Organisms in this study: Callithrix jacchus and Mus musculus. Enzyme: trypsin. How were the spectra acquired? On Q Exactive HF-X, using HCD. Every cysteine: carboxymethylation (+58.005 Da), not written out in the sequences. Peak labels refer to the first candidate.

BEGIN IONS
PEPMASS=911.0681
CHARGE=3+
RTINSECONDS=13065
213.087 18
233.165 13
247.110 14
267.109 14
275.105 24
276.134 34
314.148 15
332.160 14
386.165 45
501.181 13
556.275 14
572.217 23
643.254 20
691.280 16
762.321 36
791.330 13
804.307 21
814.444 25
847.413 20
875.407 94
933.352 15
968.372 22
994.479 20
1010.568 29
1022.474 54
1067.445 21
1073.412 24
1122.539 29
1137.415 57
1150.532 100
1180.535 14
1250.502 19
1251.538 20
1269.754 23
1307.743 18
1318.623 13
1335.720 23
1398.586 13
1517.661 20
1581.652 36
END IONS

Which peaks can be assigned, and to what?
internal-HE: 267.11
internal-FQ: 276.13
internal-PSF-H2O: 314.15
internal-PSF: 332.16
y3: 386.17
y5: 556.28
b5: 691.28
b6: 762.32
y14++: 791.33
a7: 847.41
b7: 875.41
y8: 933.35
a8: 994.48
b8: 1022.47
y10-CH4SO: 1073.41
a9: 1122.54
y10: 1137.42
b9: 1150.53
y11: 1250.50
y14-CH4SO: 1517.66
y14: 1581.65

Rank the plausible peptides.
1. FRCPEALFQPSFLGM(+15.99)ESCGIHET: 0.99

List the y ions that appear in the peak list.
y3, y5, y8, y10, y11 and y14.

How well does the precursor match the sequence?
The calculated value is m/z 911.0661, and the resulting error is +2.2 ppm.

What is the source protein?
Actin, cytoplasmic 2 (Actg1, P63260, Mus musculus), residues 255 to 277 (not unique: other genes encoding it, 7).